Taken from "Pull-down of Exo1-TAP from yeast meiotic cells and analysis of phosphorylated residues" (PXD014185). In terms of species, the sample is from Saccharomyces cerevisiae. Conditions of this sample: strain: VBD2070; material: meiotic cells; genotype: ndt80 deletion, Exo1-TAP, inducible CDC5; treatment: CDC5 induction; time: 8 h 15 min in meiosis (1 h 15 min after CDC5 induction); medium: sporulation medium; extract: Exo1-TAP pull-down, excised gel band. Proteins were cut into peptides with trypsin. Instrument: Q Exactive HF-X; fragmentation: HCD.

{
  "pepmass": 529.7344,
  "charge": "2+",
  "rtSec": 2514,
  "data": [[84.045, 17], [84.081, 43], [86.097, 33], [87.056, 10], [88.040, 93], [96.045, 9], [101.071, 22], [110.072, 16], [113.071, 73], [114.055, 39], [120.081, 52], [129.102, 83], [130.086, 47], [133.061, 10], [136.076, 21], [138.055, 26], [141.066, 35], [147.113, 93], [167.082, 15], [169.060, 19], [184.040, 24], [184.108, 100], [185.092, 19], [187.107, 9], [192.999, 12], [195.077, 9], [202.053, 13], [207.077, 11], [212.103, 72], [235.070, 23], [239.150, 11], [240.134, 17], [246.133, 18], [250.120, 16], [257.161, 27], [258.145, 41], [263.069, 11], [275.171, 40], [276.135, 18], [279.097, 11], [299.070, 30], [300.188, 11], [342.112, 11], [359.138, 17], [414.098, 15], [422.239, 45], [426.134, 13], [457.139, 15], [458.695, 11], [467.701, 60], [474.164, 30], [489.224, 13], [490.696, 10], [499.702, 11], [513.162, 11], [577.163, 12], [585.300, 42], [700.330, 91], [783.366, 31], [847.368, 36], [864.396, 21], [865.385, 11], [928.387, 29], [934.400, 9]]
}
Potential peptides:
- (+26.02)-NAM(+15.99)DYFQK (0.80)
Assignments: immonium Q-17 (84.045), immonium K-17 (84.081), immonium N (87.056), immonium D (88.040), immonium Q (101.071), a1 (113.071), immonium F (120.081), y1-18 (129.102), y1-17 (130.086), immonium Y (136.076), b1 (141.066), y1 (147.113), a2 (184.108), b2-17 (195.077), b2 (212.103), y2-18 (257.161), y2-17 (258.145), int(M(+15.99)D) (263.069), y2 (275.171), int(FQ) (276.135), int(DY) (279.097), b3-17 (342.112), b3 (359.138), y3 (422.239), int(M(+15.99)DY) (426.134), b4-17 (457.139), b4 (474.164), y4 (585.300), y5 (700.330), y6-64 (783.366), y6 (847.368)